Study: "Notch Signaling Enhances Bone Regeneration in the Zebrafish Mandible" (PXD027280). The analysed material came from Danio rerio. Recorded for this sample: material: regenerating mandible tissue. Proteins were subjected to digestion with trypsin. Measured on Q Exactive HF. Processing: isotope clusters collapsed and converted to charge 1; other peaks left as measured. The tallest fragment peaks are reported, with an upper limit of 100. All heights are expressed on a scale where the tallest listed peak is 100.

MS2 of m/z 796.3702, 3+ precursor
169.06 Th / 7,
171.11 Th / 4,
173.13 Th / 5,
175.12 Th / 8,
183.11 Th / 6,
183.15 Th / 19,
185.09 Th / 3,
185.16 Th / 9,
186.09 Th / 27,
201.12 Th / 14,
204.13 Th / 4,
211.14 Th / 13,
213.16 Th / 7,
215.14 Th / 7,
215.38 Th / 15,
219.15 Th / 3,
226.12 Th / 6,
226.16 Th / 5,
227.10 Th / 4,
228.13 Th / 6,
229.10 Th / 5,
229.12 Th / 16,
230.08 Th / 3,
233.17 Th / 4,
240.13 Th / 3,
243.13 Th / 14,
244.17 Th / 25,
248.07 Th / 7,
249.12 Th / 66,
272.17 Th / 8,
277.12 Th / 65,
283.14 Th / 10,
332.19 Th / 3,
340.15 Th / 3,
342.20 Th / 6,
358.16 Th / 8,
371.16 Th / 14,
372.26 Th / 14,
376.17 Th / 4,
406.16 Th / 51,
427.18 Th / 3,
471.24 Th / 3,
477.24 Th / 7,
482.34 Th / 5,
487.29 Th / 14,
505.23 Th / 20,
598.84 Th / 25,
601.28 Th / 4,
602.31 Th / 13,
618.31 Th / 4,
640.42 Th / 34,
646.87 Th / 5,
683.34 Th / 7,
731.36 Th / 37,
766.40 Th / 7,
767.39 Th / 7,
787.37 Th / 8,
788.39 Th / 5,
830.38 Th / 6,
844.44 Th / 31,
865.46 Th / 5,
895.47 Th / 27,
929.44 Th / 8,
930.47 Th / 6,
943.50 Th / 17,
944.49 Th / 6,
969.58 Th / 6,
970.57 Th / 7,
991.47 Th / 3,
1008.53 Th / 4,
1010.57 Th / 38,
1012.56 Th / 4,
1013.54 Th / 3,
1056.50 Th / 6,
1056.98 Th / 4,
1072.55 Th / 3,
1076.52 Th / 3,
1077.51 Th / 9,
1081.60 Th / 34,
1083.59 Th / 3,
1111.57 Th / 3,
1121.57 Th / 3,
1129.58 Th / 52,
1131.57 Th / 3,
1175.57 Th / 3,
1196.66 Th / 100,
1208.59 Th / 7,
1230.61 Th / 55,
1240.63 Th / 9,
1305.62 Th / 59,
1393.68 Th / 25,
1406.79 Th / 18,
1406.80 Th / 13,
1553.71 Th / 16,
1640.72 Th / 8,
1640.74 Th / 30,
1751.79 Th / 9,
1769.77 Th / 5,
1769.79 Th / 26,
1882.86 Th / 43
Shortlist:
  FEEVIESC[Carbamidomethyl]YTGEVLEDDKPK 0.99
Chemical formula: C104H159N23O39S
Monoisotopic mass: 2386.0886 Da
Matched intensity: 51%
Bond coverage: 17 of 19
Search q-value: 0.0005
Fragment ions: 185.16 -> int(VI-CO), 201.12 -> int(EV-CO), 213.16 -> int(VI), 215.14 -> int(IE-CO), 226.16 -> y2-H2O, 229.12 -> int(EV), 243.13 -> int(IE), 244.17 -> y2, 248.07 -> int(SC[Carbamidomethyl]), 249.12 -> a2, 277.12 -> b2, 340.15 -> int(EEV-H2O), 342.20 -> int(EVI), 358.16 -> int(EEV), 372.26 -> y3, 406.16 -> b3, 471.24 -> int(EEVI), 477.24 -> a4, 487.29 -> y4, 505.23 -> b4, 602.31 -> y5, 618.31 -> b5, 731.36 -> y6, 844.44 -> y7, 943.50 -> y8, 991.47 -> y17++, 1072.55 -> y9, 1111.57 -> y10-H2O, 1129.58 -> y10, 1230.61 -> y11, 1393.68 -> y12, 1553.71 -> y13, 1640.74 -> y14, 1751.79 -> y15-H2O, 1769.79 -> y15, 1882.86 -> y16